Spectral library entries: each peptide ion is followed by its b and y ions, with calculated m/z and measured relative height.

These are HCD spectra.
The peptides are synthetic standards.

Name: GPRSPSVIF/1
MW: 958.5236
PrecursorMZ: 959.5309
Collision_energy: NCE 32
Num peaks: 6
311.183 85 b_3
398.215 64 b_4
562.324 24 y_5
681.368 32 b_7
794.452 100 b_8
805.457 21 y_7

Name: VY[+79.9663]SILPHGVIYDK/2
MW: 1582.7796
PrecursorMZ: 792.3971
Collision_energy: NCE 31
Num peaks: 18
147.113 11 y_1
262.140 12 y_2
343.105 32 b_2
425.203 14 y_3
430.137 39 b_3
464.748 3 y_8^2+
538.287 9 y_4
543.221 34 b_4
621.348 3 y_11^2+
694.377 14 y_6
831.436 11 y_7
928.489 100 y_8
1041.573 25 y_9
1046.507 8 b_9
1154.657 3 y_10
1159.591 7 b_10
1241.689 15 y_11
1322.654 3 b_11

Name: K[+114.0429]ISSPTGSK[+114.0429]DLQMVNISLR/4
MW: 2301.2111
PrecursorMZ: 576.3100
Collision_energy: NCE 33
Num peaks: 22
175.119 14 y_1
288.203 4 y_2
314.177 2 b_5^2+
356.229 11 b_2
364.701 2 b_6^2+
375.235 30 y_3
443.261 9 b_3
448.237 3 b_11^3+
488.319 21 y_4
530.293 23 b_4
602.362 100 y_5
615.310 11 b_10^2+
671.852 8 b_11^2+
672.346 6 b_17^3+
701.430 29 y_6
728.394 9 b_6
735.881 13 b_12^2+
801.401 7 b_13^2+
832.471 23 y_7
872.447 4 b_8
960.530 3 y_8
1229.612 3 b_10

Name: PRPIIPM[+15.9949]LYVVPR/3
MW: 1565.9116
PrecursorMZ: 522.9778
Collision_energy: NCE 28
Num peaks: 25
175.119 2 y_1
232.653 1 b_4^2+
254.161 7 b_2
272.172 9 y_2
289.195 4 b_5^2+
317.190 4 y_5^2+
337.721 24 b_6^2+
371.240 21 y_3
373.732 1 y_6^2+
411.239 50 b_7^2+
464.298 21 b_4
467.781 17 b_8^2+
470.309 55 y_4
495.776 89 y_8^2+
549.312 5 b_9^2+
552.318 1 y_9^2+
577.382 100 b_5
598.847 1 b_10^2+
633.372 62 y_5
746.456 47 y_6
821.470 20 b_7
893.491 7 y_7
934.554 13 b_8
990.544 9 y_8
1097.618 2 b_9

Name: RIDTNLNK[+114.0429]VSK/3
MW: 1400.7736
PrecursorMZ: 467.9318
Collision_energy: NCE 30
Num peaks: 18
147.113 13 y_1
234.145 31 y_2
270.192 4 b_2
288.179 1 y_4^2+
300.659 1 b_5^2+
333.213 23 y_3
345.201 2 y_5^2+
385.219 25 b_3
401.743 4 y_6^2+
486.267 27 b_4
535.291 5 b_8^2+
575.351 28 y_4
600.310 100 b_5
628.341 2 b_10^2+
689.394 48 y_5
713.394 16 b_6
802.478 8 y_6
827.437 8 b_7

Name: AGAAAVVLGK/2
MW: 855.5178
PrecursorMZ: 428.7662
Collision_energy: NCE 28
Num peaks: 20
129.066 46 b_2
147.113 4 y_1
200.103 64 b_3
204.134 24 y_2
258.181 1 y_5^2+
271.140 25 b_4
293.700 2 y_6^2+
317.218 32 y_3
329.218 7 y_7^2+
342.177 11 b_5
364.737 5 y_8^2+
393.248 2 y_9^2+
416.287 33 y_4
441.246 5 b_6
515.355 45 y_5
540.314 2 b_7
586.392 100 y_6
657.429 81 y_7
728.466 29 y_8
785.488 34 y_9

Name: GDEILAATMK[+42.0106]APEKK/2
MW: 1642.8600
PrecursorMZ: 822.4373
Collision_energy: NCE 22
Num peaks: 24
147.113 13 y_1
275.208 21 y_2
302.098 34 b_3
415.182 48 b_4
501.303 69 y_4
528.266 28 b_5
558.808 15 y_10^2+
572.340 35 y_5
599.304 41 b_6
615.350 34 y_11^2+
670.341 36 b_7
671.892 16 y_12^2+
736.413 33 y_13^2+
742.446 31 y_6
771.388 20 b_8
873.486 39 y_7
974.534 73 y_8
1045.571 81 y_9
1072.534 14 b_10
1116.608 100 y_10
1143.571 37 b_11
1229.692 47 y_11
1369.667 15 b_13
1497.762 5 b_14

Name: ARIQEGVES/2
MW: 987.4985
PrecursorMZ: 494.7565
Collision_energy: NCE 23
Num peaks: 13
106.050 12 y_1
228.146 2 b_2
235.092 16 y_2
328.180 7 b_6^2+
341.230 1 b_3
377.714 20 b_7^2+
442.235 15 b_8^2+
469.288 9 b_4
520.225 1 y_5
598.331 9 b_5
655.352 25 b_6
754.421 100 b_7
883.463 35 b_8

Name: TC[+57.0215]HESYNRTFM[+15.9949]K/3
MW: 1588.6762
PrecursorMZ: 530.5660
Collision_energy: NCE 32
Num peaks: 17
147.113 11 y_1
262.086 28 b_2
294.148 5 y_2
399.145 13 b_3
488.239 2 y_7^2+
528.187 5 b_4
531.755 14 y_8^2+
542.264 1 y_4
575.241 7 b_9^2+
596.277 23 y_9^2+
648.775 11 b_10^2+
664.806 100 y_10^2+
722.293 5 b_11^2+
744.822 8 y_11^2+
975.472 1 y_7
1062.504 10 y_8
1191.546 6 y_9

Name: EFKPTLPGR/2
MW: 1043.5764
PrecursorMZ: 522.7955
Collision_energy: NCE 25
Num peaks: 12
175.119 2 y_1
277.118 3 b_2
320.692 4 y_6^2+
329.193 11 y_3
384.740 23 y_7^2+
405.213 3 b_3
442.277 2 y_4
458.274 10 y_8^2+
543.325 3 y_5
640.378 100 y_6
716.398 2 b_6
768.473 4 y_7